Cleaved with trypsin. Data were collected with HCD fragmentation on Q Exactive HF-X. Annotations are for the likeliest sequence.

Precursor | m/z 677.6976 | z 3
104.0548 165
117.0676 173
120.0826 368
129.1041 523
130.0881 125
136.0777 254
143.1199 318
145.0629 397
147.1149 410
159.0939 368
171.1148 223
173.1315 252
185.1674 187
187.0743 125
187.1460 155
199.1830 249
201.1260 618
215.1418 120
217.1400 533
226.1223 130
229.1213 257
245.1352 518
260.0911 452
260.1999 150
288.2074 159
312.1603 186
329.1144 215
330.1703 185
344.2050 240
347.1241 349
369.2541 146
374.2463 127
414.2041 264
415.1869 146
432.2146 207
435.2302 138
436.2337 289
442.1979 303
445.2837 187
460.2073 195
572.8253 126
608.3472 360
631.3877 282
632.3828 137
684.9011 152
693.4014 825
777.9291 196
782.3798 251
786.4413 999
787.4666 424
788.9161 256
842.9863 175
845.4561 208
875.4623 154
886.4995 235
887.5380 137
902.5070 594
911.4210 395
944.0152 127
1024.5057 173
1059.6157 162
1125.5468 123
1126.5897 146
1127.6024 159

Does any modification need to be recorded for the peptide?
Yes. What should be reported: deamidation on N12.

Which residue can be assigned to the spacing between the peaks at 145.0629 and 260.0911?
The two peaks differ by 115.0282; this matches aspartate (D), residue mass 115.0269.

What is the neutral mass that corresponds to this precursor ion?
Take the m/z, subtract 1.00728, multiply what remains by 3, and you get 2030.071 Da.

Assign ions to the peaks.
147.1149 y1 +K; 260.1999 y2 +L; 374.2463 y3 +N; 445.2837 y4 +A; 631.3877 y6 +SV; 902.5070 y9 +N[+0.9840]GV; 572.8253 y11++ +NK; 608.3472 y12++ +A; 693.4014 y14++ +GI; 786.4413 y15++ +W; 842.9863 y16++ +L; 886.4995 y17++ +S; 944.0152 y18++ +D; 145.0629 b2 +SG; 260.0911 b3 +D; 347.1241 b4 +S; 460.2073 b5 +L; 129.1041 y1-H2O; 130.0881 y1-NH3; 777.9291 y15-NH3++; 329.1144 b4-H2O; 442.1979 b5-H2O; 117.0676 a2; 432.2146 a5; 143.1199 internal GI-CO; 171.1148 internal GI; 173.1315 internal SL-CO; 201.1260 internal SL; 159.0939 W immonium

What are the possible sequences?
SGDSLWGIANKN[+0.9840]GVSVANLK
Confidence: 98%